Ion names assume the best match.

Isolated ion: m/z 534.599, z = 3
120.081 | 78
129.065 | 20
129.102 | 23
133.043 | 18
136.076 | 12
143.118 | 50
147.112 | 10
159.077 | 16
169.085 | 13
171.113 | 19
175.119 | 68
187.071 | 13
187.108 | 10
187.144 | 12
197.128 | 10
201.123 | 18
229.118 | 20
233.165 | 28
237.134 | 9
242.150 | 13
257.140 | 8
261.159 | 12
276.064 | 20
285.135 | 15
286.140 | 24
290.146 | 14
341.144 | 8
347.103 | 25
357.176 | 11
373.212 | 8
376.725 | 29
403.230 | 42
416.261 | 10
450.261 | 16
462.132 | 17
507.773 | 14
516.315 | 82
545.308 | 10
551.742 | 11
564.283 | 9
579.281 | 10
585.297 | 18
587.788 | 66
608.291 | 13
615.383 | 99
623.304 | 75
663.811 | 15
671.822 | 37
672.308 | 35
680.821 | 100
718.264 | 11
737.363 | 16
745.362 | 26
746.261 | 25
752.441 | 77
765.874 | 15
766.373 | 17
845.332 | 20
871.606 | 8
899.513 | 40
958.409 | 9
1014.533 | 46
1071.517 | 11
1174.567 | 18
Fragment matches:
m/z 175.119: y_1 +R
m/z 290.146: y_2 +D
m/z 403.230: y_3 +L
m/z 516.315: y_4 +I
m/z 615.383: y_5 +V
m/z 752.441: y_6 +H
m/z 376.725: y_6^2
m/z 899.513: y_7 +F
m/z 450.261: y_7^2
m/z 1014.533: y_8 +D
m/z 507.773: y_8^2
m/z 1174.567: y_9 +C(+57.02)
m/z 587.788: y_9^2
m/z 623.304: y_10^2 +A
m/z 680.821: y_11^2 +D
m/z 737.363: y_12^2 +L
m/z 765.874: y_13^2 +G
m/z 129.065: b_2 +AG
m/z 242.150: b_3 +L
m/z 357.176: b_4 +D
m/z 579.281: y_9-NH3^2
m/z 672.308: y_11-NH3^2
m/z 143.118: internal GL-CO
m/z 159.077: internal DA-CO
m/z 171.113: internal GL
m/z 187.071: internal DA
m/z 201.123: internal LD-CO
m/z 229.118: internal LD
m/z 237.134: internal HV
m/z 257.140: internal FH-CO
m/z 276.064: internal C(+57.02)D
m/z 285.135: internal FH
m/z 286.140: internal GLD
m/z 347.103: internal DAC(+57.02)
m/z 462.132: internal DAC(+57.02)D
m/z 120.081: immonium F
m/z 133.043: immonium C(cam)
m/z 766.373: y_13^2 iso1
Peptide matches:
1. AGLDAC(+57.02)DFHVILDR: 0.99
PTMs: carbamidomethylation on C6; Formula: C69H108N20O22S; Calculated monoisotopic mass: 1600.7668 Da; Matched intensity: 77%; Bonds covered: 13 of 13; Protein match: Pyridinium-3,5-bisthiocarboxylic acid mononucleotide nickel insertion protein (larC, B0MEE6); Residues: 54-67; Taxon: Anaerostipes caccae; Observed mass: 1600.775 Da

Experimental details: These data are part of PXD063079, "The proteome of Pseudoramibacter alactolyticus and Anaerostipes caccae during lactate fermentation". The study's record names Anaerostipes caccae and Pseudoramibacter alactolyticus. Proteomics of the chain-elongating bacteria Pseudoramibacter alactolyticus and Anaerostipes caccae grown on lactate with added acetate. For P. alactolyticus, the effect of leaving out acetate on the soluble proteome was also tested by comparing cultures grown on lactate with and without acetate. Recorded for this sample: material: cells; time: mid-exponential phase. Digestion: trypsin. Mass spectrometer: Q Exactive. Fragmentation method: HCD.